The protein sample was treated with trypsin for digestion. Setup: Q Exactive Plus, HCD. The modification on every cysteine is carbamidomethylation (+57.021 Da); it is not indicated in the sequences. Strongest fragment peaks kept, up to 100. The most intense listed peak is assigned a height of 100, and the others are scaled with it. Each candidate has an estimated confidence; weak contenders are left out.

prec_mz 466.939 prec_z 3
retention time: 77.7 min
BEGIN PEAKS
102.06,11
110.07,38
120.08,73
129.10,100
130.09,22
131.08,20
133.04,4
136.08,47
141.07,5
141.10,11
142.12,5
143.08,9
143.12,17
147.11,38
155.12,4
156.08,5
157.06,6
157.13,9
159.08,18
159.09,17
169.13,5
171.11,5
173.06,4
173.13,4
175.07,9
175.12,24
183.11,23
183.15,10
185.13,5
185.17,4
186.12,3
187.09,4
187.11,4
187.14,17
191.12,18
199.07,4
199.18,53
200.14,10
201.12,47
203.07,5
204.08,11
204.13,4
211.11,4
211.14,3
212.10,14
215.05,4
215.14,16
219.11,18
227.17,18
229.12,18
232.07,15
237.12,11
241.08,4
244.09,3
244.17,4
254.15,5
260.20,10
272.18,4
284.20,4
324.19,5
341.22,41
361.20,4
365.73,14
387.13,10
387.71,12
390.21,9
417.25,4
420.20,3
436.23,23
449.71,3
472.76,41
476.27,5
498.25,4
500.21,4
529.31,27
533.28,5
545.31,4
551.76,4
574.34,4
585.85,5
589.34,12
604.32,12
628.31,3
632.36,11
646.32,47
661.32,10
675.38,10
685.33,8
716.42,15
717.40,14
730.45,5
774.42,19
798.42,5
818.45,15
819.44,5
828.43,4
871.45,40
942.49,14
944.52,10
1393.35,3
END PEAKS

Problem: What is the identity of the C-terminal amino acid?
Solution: Lysine (K).

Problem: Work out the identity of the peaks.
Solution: 147.11 = y1 +K | 260.20 = y2 +I | 646.32 = y5 +PCE | 774.42 = y6 +K | 387.71 = y6^2+ | 944.52 = y8 +GL | 472.76 = y8^2+ | 529.31 = y9^2+ +L | 585.85 = y10^2+ +L | 229.12 = b2 +EV | 129.10 = y1-H2O | 130.09 = y1-NH3 | 628.31 = y5-H2O | 211.11 = b2-H2O | 324.19 = b3-H2O | 102.06 = a1 | 201.12 = a2 | 284.20 = internal LLG | 387.13 = internal PCE | 500.21 = internal PCEI | 133.04 = imm C(cam)

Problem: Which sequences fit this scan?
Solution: EVLLGLKPCEIK - 0.99

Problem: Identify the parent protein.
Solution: Rho guanine nucleotide exchange factor 12 (ARHGEF12, Q9NZN5), residues 776 to 787.

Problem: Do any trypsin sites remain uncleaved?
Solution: None.